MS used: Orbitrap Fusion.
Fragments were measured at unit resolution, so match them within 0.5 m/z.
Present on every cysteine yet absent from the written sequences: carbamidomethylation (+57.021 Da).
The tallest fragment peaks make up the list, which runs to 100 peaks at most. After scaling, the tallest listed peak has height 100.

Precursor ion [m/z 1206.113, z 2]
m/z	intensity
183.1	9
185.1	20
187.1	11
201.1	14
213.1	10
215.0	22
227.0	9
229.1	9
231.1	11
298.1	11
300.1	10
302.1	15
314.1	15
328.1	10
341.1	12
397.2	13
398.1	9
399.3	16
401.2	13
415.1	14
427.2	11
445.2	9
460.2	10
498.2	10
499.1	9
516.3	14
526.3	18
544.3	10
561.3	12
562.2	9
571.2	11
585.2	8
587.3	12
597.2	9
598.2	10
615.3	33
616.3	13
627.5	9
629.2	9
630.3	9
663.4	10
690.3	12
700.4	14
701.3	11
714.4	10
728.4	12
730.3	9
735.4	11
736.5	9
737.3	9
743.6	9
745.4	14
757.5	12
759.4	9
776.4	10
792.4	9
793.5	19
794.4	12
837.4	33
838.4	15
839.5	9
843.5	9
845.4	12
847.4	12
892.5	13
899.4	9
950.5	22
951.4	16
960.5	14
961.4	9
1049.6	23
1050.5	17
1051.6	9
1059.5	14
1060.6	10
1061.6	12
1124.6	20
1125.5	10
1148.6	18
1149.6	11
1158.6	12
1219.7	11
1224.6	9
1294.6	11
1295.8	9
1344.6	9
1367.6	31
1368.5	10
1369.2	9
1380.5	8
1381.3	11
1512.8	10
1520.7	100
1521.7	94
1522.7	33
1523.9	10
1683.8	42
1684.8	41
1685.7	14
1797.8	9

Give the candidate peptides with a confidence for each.
1) DVVTEAIYPEAVTMFSVNLFR(+10.01) (confidence 0.99)

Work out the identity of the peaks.
y(1) at 185.1, y(3) at 445.2, y(6) at 745.4, y(7) at 892.5, y(9) at 1124.6, y(11) at 1294.6, y(13) at 1520.7, y(14) at 1683.8, y(18)^2 at 1049.6, y(20)^2 at 1148.6, b(2) at 215.0, b(3) at 314.1, b(4) at 415.1, b(5) at 544.3, b(6) at 615.3, b(7) at 728.4, y(3)-H2O at 427.2, b(4)-H2O at 397.2, b(5)-H2O at 526.3, b(6)-H2O at 597.2, a(2) at 187.1, a(6) at 587.3, a(7) at 700.4, a(9) at 960.5, b(6) M+1 at 616.3, y(9) M+1 at 1125.5, y(11) M+1 at 1295.8, y(13) M+1 at 1521.7, y(14) M+1 at 1684.8

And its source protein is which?
Serine/threonine-protein phosphatase 2A 56 kDa regulatory subunit delta isoform (PPP2R5D, Q14738), residues 161 to 181.